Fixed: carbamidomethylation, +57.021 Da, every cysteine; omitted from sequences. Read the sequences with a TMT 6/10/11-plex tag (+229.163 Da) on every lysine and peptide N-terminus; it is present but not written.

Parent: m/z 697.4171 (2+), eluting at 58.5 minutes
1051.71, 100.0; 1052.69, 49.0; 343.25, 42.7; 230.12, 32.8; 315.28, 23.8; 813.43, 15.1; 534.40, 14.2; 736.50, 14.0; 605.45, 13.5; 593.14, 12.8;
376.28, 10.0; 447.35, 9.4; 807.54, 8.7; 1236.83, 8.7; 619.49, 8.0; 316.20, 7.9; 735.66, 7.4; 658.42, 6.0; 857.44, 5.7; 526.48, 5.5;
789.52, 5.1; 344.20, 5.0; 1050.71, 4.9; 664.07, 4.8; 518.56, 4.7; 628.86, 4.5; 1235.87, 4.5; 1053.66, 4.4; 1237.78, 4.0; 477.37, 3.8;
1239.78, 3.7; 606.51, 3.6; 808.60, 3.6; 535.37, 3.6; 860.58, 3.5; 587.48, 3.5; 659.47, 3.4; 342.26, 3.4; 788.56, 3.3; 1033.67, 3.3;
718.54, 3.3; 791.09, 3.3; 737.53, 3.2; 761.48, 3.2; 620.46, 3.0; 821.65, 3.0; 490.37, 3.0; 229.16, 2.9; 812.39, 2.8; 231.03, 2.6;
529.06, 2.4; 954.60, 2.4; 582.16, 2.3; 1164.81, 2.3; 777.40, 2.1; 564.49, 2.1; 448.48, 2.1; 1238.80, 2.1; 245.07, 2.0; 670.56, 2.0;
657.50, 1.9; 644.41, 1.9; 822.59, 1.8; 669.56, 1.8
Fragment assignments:
315.28	a1+
343.25	b1+
376.28	y1+
477.37	y2+
526.48	y8++
534.40	y3+
535.37	y3+ isotope
605.45	y4+
606.51	y4+ isotope
658.42	b4+
659.47	b4+ isotope
718.54	y5-H2O+
736.50	y5+
737.53	y5+ isotope
761.48	a5+
807.54	y6+
808.60	y6+ isotope
860.58	b6+
954.60	y7+
1033.67	y8-H2O+
1051.71	y8+
1052.69	y8+ isotope
Suggested sequence: IPFAMAGTK
Estimated probability: 0.99
Not ruled out: nothing close
Modifications: only the fixed ones
Mass error: -0.6 ppm
Share of listed intensity explained: 61%
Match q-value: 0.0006
Organism: Pelagomonas calceolata

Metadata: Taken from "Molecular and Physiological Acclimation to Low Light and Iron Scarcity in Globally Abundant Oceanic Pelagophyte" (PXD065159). The sample was sourced from Pelagomonas calceolata. Peptides were produced with trypsin as the protease. Instrument and fragmentation method: LTQ Orbitrap Velos, CID. Fragment m/z values are accurate only to about 0.5.